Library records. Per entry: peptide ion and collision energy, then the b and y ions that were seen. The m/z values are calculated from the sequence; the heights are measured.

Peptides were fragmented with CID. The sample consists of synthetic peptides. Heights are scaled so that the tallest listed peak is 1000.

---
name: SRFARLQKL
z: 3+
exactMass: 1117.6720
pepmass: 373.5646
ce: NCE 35
x: [132.102, 196.108, 231.627, 244.140, 251.173, 260.197, 309.677, 329.224, 366.219, 388.255, 391.209, 430.248, 438.277, 462.246, 494.296, 501.340, 516.327, 618.347, 657.441, 728.478, 731.431, 859.490]
intensity: [115, 2, 1, 27, 6, 52, 108, 14, 46, 4, 14, 355, 125, 14, 1000, 17, 3, 5, 1, 3, 1, 1]
ion: ["y1", "b3(2+)", "b4(2+)", "b2", "y4(2+)", "y2", "b5(2+)", "y5(2+)", "b6(2+)", "y3", "b3", "b7(2+)", "y7(2+)", "b4", "b8(2+)", "y4", "y8(2+)", "b5", "y5", "y6", "b6", "b7"]

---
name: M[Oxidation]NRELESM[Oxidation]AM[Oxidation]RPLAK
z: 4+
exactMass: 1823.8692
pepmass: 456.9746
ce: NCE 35
x: [147.113, 166.121, 195.467, 209.597, 218.150, 244.479, 262.086, 268.158, 274.118, 292.698, 317.170, 330.660, 346.181, 366.215, 389.195, 395.182, 401.734, 418.187, 428.287, 466.537, 475.252, 512.215, 518.768, 521.938, 536.583, 547.229, 559.952, 560.262, 583.289, 584.388, 639.831, 660.313, 699.302, 704.352, 731.423, 782.403, 789.356, 802.460, 804.371, 839.424, 876.388, 1023.423]
intensity: [18, 2, 4, 12, 12, 31, 37, 3, 85, 12, 329, 252, 111, 40, 26, 218, 82, 40, 53, 17, 84, 21, 525, 108, 22, 143, 208, 208, 1000, 202, 132, 86, 9, 13, 3, 1, 25, 6, 15, 1, 2, 1]
ion: ["y1", "y3(2+)", "y5(3+)", "b3(2+)", "y2", "y6(3+)", "b2", "y7(3+)", "b4(2+)", "y5(2+)", "y8(3+)", "b5(2+)", "y9(3+)", "y6(2+)", "y10(3+)", "b6(2+)", "y7(2+)", "b3", "y4", "b11(3+)", "y8(2+)", "b8(2+)", "y9(2+)", "y13(3+)", "b13(3+)", "b4", "y14(3+)", "b14(3+)", "y10(2+)", "y5", "y11(2+)", "b5", "b11(2+)", "y12(2+)", "y6", "y13(2+)", "b6", "y7", "b13(2+)", "y14(2+)", "b7", "b8"]

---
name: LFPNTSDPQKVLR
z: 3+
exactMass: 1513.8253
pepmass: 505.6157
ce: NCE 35
x: [175.119, 258.187, 261.160, 288.203, 322.216, 358.213, 370.742, 387.271, 428.256, 471.772, 472.255, 515.366, 522.296, 564.788, 573.303, 579.317, 614.322, 627.844, 643.425, 660.335, 670.864, 701.378, 740.478, 775.362, 942.537, 1043.584]
intensity: [2, 1, 227, 1, 2, 2, 92, 1, 7, 6, 9, 18, 9, 2, 3, 11, 1, 1000, 7, 2, 4, 13, 3, 11, 1, 1]
ion: ["y1", "y4(2+)", "b2", "y2", "y5(2+)", "b3", "y6(2+)", "y3", "y7(2+)", "y8(2+)", "b4", "y4", "y9(2+)", "b10(2+)", "b5", "y10(2+)", "b11(2+)", "y11(2+)", "y5", "b6", "b12(2+)", "y12(2+)", "y6", "b7", "y8", "y9"]

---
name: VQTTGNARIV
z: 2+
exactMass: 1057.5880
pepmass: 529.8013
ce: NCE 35
x: [228.134, 231.170, 286.679, 315.190, 329.182, 365.714, 387.271, 414.720, 416.238, 430.230, 458.309, 471.262, 480.267, 487.251, 572.352, 601.294, 629.373, 672.331, 730.421, 828.432, 831.468, 941.516, 959.527]
intensity: [363, 38, 2, 1, 106, 4, 74, 60, 26, 36, 67, 326, 65, 12, 54, 19, 183, 16, 272, 72, 1000, 10, 4]
ion: ["b2", "y2", "y5(2+)", "y6(2+)", "b3", "y7(2+)", "y3", "b8(2+)", "y8(2+)", "b4", "y4", "b9(2+)", "y9(2+)", "b5", "y5", "b6", "y6", "b7", "y7", "b8", "y8", "b9", "y9"]

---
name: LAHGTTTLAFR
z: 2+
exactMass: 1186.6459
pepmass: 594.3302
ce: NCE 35
x: [175.119, 185.128, 240.632, 291.156, 304.182, 322.187, 341.680, 354.706, 379.209, 393.224, 398.222, 405.229, 480.257, 502.270, 506.309, 507.274, 537.788, 581.304, 607.356, 682.352, 708.404, 795.436, 809.452, 866.473, 1003.532, 1013.541, 1074.569]
intensity: [14, 5, 4, 6, 55, 84, 3, 13, 20, 45, 4, 3, 48, 1000, 38, 16, 90, 44, 22, 10, 66, 32, 88, 310, 27, 19, 5]
ion: ["y1", "b2", "b5(2+)", "b6(2+)", "y5(2+)", "y2", "b7(2+)", "y6(2+)", "b4", "y3", "b8(2+)", "y7(2+)", "b5", "y9(2+)", "y4", "b10(2+)", "y10(2+)", "b6", "y5", "b7", "y6", "b8", "y7", "y8", "y9", "b10", "y10"]

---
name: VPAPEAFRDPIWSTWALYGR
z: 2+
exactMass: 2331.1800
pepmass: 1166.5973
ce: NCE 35
x: [395.204, 494.261, 508.288, 565.298, 579.325, 597.319, 675.354, 690.359, 712.366, 765.404, 784.399, 866.452, 868.468, 877.438, 884.452, 919.970, 953.484, 969.499, 983.495, 984.492, 1033.018, 1068.537, 1079.542, 1080.547, 1117.063, 1139.563, 1193.631, 1252.647, 1349.700, 1379.711, 1464.727, 1466.743, 1567.790, 1620.828, 1753.870, 1767.897, 1824.907, 1838.934, 1937.991]
intensity: [16, 7, 11, 6, 20, 3, 3, 7, 16, 27, 9, 34, 72, 7, 22, 212, 53, 9, 826, 427, 94, 151, 16, 13, 23, 99, 26, 9, 1000, 24, 62, 32, 13, 6, 15, 1, 11, 3, 4]
ion: ["y3", "b5", "y4", "b6", "y5", "b11(2+)", "y11(2+)", "b12(2+)", "b7", "y6", "b14(2+)", "y7", "b8", "b15(2+)", "y14(2+)", "y15(2+)", "y8", "b17(2+)", "b9", "y16(2+)", "y17(2+)", "y18(2+)", "b19(2+)", "b10", "y19(2+)", "y9", "b11", "y10", "y11", "b12", "y12", "b13", "b14", "y13", "b15", "y14", "b16", "y15", "b17"]

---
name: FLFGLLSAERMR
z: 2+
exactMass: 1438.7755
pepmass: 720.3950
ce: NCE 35
x: [261.160, 306.159, 375.190, 408.228, 431.732, 462.261, 465.250, 488.274, 516.785, 567.819, 578.334, 590.319, 591.303, 646.861, 662.340, 691.418, 749.372, 778.450, 849.487, 862.456, 975.540, 978.529, 1032.562, 1134.631, 1179.630, 1265.671, 1292.714]
intensity: [282, 309, 80, 67, 266, 834, 213, 175, 222, 155, 448, 1000, 235, 512, 445, 742, 453, 69, 72, 410, 117, 130, 223, 297, 186, 440, 61]
ion: ["b2", "y2", "y6(2+)", "b3", "y7(2+)", "y3", "b4", "y8(2+)", "y9(2+)", "b10(2+)", "b5", "y10(2+)", "y4", "y11(2+)", "y5", "b6", "y6", "b7", "b8", "y7", "y8", "b9", "y9", "b10", "y10", "b11", "y11"]

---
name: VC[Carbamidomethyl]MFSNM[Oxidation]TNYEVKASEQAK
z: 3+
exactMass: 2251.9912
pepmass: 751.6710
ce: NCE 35
x: [218.150, 260.106, 317.164, 346.208, 391.147, 430.745, 475.251, 495.267, 538.215, 562.283, 576.798, 625.247, 633.320, 633.820, 684.344, 739.290, 761.415, 814.883, 846.365, 858.399, 860.484, 886.326, 931.933, 954.402, 987.373, 989.526, 997.453, 1018.432, 1077.469, 1101.416, 1152.589, 1264.479, 1266.632, 1367.680, 1393.522, 1492.591]
intensity: [2, 124, 2, 10, 69, 22, 14, 15, 38, 19, 26, 7, 55, 55, 64, 31, 13, 140, 25, 417, 23, 14, 556, 2, 6, 84, 1000, 15, 40, 8, 3, 3, 1, 4, 3, 1]
ion: ["y2", "b2", "y6(2+)", "y3", "b3", "y8(2+)", "y4", "y9(2+)", "b4", "y5", "y10(2+)", "b5", "y6", "y11(2+)", "y12(2+)", "b6", "y7", "y14(2+)", "b14(2+)", "y15(2+)", "y8", "b7", "y16(2+)", "b16(2+)", "b8", "y9", "y17(2+)", "b17(2+)", "y18(2+)", "b9", "y10", "b10", "y11", "y12", "b11", "b12"]

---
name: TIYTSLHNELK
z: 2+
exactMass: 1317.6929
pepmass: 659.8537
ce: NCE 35
x: [215.139, 260.197, 320.674, 377.216, 378.202, 389.239, 420.732, 471.256, 479.250, 503.282, 530.259, 552.788, 566.282, 586.801, 609.330, 640.341, 679.366, 753.425, 816.425, 840.457, 930.468, 941.505, 1059.510, 1104.568, 1172.595, 1217.652]
intensity: [86, 128, 5, 3, 68, 18, 33, 57, 42, 178, 63, 1000, 22, 20, 76, 396, 25, 326, 121, 358, 38, 409, 228, 674, 117, 2]
ion: ["b2", "y2", "y5(2+)", "y6(2+)", "b3", "y3", "y7(2+)", "y8(2+)", "b4", "y4", "b9(2+)", "y9(2+)", "b5", "b10(2+)", "y10(2+)", "y5", "b6", "y6", "b7", "y7", "b8", "y8", "b9", "y9", "b10", "y10"]

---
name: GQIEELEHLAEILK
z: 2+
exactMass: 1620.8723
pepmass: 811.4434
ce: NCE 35
x: [260.197, 299.171, 373.281, 412.255, 428.214, 502.324, 525.267, 533.319, 557.257, 560.785, 573.361, 597.840, 625.307, 662.361, 670.341, 681.849, 686.445, 718.903, 738.391, 782.933, 799.383, 823.504, 936.442, 952.546, 1049.526, 1065.630, 1120.563, 1194.673, 1249.606, 1323.715, 1362.690, 1436.800, 1475.774]
intensity: [113, 72, 266, 34, 78, 258, 28, 50, 93, 86, 440, 112, 353, 359, 97, 159, 462, 1000, 38, 99, 98, 770, 338, 908, 489, 711, 445, 564, 850, 521, 671, 189, 435]
ion: ["y2", "b3", "y3", "y7(2+)", "b4", "y4", "b9(2+)", "y9(2+)", "b5", "b10(2+)", "y5", "y10(2+)", "b11(2+)", "y11(2+)", "b6", "b12(2+)", "y6", "y12(2+)", "b13(2+)", "y13(2+)", "b7", "y7", "b8", "y8", "b9", "y9", "b10", "y10", "b11", "y11", "b12", "y12", "b13"]

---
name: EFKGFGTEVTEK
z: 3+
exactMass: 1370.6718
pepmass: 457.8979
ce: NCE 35
x: [147.113, 189.105, 203.110, 238.639, 276.155, 277.118, 303.161, 305.155, 353.685, 377.203, 382.195, 384.190, 448.711, 476.271, 484.240, 498.245, 548.288, 605.314, 621.822, 666.325, 706.362, 763.383, 767.372, 896.415, 1095.568, 1096.531]
intensity: [77, 10, 7, 77, 89, 158, 73, 45, 140, 355, 93, 81, 1000, 263, 276, 37, 72, 204, 93, 7, 11, 14, 21, 6, 4, 6]
ion: ["y1", "y3(2+)", "b3(2+)", "y4(2+)", "y2", "b2", "y5(2+)", "b5(2+)", "y6(2+)", "y3", "y7(2+)", "b7(2+)", "b8(2+)", "y4", "y9(2+)", "b9(2+)", "y10(2+)", "y5", "y11(2+)", "b6", "y6", "y7", "b7", "b8", "y10", "b10"]

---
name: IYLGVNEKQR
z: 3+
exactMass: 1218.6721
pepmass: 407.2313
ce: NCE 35
x: [152.092, 175.119, 216.140, 277.155, 280.661, 303.178, 337.683, 387.217, 390.239, 415.728, 431.272, 447.260, 459.258, 472.270, 523.287, 546.329, 553.801, 560.315, 660.372, 674.358, 773.426, 789.414, 830.448, 943.532]
intensity: [1, 12, 1, 196, 2, 6, 7, 11, 57, 173, 5, 2, 2, 1000, 16, 5, 346, 7, 1, 5, 1, 1, 1, 1]
ion: ["y2(2+)", "y1", "y3(2+)", "b2", "y4(2+)", "y2", "y5(2+)", "y6(2+)", "b3", "y7(2+)", "y3", "b4", "b8(2+)", "y8(2+)", "b9(2+)", "b5", "y9(2+)", "y4", "b6", "y5", "y6", "b7", "y7", "y8"]